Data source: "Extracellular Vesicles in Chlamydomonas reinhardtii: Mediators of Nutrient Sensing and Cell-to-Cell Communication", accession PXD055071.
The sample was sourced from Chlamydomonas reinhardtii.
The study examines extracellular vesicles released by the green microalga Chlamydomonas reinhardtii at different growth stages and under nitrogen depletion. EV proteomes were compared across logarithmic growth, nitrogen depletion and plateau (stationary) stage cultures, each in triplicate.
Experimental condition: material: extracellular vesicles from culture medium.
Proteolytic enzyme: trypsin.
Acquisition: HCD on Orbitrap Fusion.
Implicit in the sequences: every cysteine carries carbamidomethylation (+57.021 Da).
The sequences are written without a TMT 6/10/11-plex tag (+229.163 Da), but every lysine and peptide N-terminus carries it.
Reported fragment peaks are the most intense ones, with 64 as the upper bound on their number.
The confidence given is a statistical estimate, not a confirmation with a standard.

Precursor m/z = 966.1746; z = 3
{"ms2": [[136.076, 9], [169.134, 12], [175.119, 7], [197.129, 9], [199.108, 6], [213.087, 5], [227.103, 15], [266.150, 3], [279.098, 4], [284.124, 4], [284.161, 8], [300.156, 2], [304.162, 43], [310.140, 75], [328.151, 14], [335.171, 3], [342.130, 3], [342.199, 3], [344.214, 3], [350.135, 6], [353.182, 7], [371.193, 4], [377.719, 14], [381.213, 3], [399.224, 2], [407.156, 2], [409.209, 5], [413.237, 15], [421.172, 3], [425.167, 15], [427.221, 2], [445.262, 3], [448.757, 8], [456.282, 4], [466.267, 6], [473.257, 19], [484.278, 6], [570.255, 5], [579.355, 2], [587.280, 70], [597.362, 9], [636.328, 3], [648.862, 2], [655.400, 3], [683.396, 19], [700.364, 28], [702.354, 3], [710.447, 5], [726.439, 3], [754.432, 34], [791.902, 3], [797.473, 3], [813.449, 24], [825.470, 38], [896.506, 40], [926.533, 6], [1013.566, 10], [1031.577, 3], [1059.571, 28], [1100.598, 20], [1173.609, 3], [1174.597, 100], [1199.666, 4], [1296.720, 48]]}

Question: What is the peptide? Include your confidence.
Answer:
* NEPLAAAYDPETVPVSSLLLPADER (confident, 99%)

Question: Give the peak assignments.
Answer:
m/z 1174.60: b(9)
m/z 310.14: internal PET-H2O
m/z 587.28: y(5)
m/z 1296.72: y(12)
m/z 304.16: y(2)
m/z 896.51: b(7)
m/z 825.47: b(6)
m/z 754.43: b(5)
m/z 1059.57: b(8)
m/z 700.36: y(6)
m/z 813.45: y(7)
m/z 1100.60: y(10)
m/z 473.26: b(2)
m/z 683.40: b(4)
m/z 227.10: internal EP
m/z 328.15: internal PET
m/z 169.13: internal VP-CO
m/z 1013.57: y(9)
m/z 136.08: imm(Y)
m/z 597.36: internal PVSSLL
m/z 197.13: internal VP
m/z 284.16: internal PVS
m/z 175.12: y(1)
m/z 926.53: y(8)
m/z 350.14: internal AYD
m/z 199.11: internal EP-CO
m/z 484.28: internal PVSSL
m/z 570.26: y(5)-NH3
m/z 213.09: internal DP
m/z 284.12: internal PAD
m/z 371.19: internal PVSS
m/z 1199.67: y(11)
m/z 279.10: internal YD
m/z 342.13: internal DPE
m/z 421.17: internal AAYD
m/z 344.21: b(1)
m/z 655.40: a(4)
m/z 1031.58: a(8)
m/z 797.47: a(6)
m/z 726.44: a(5)
m/z 445.26: a(2)
m/z 266.15: internal PVS-H2O
m/z 648.86: y(12)^2
m/z 427.22: internal PETV